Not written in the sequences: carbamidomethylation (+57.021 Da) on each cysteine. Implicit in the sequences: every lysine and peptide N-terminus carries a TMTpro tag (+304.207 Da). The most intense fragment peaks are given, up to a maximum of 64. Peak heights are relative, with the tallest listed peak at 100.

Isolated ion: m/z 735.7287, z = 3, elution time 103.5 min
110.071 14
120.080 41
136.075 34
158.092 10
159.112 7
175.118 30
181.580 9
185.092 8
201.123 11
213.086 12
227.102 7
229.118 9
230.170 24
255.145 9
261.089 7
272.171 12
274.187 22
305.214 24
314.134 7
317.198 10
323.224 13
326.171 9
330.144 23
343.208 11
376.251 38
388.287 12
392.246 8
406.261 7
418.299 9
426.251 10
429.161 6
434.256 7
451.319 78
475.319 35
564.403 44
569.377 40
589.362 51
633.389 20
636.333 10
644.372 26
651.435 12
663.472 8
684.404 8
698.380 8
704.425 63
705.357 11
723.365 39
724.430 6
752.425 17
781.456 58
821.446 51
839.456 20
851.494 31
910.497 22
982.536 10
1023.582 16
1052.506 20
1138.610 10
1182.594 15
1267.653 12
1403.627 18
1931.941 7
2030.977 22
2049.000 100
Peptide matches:
* AVNYSVEDIEPDLLAPR (confident)
Mods: only the fixed ones | Calculated monoisotopic mass: 2204.1650 Da | Precursor mass error: -0.3 ppm | Explained intensity: 40% | Backbone bonds with an ion: 15 of 16 | Organism: Mus musculus | Observed mass: 2204.164 Da
Peak annotations:
136.075: Y immonium
158.092: y1-NH3
175.118: y1
255.145: y2-NH3
272.171: y2
305.214: intact tag
326.171: int. PDL
343.208: y3
376.251: b1
475.319: b2
569.377: y5
589.362: b3
684.404: y6
724.430: a4
752.425: b4
781.456: y7
821.446: b5-H2O
839.456: b5
910.497: y8
1023.582: y9
1138.610: y10
1182.594: b8
1267.653: y11

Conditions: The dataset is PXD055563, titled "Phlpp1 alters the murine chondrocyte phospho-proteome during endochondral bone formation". The sample derives from Mus musculus. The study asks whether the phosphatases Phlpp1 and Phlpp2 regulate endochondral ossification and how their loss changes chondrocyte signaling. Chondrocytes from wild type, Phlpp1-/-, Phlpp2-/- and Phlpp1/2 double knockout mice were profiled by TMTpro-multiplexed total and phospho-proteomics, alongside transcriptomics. Experimental condition: material: chondrocytes; extract: total protein (unenriched); fraction: 07. Digestion enzyme: trypsin. The experiment used Orbitrap Fusion Lumos as its mass spectrometer.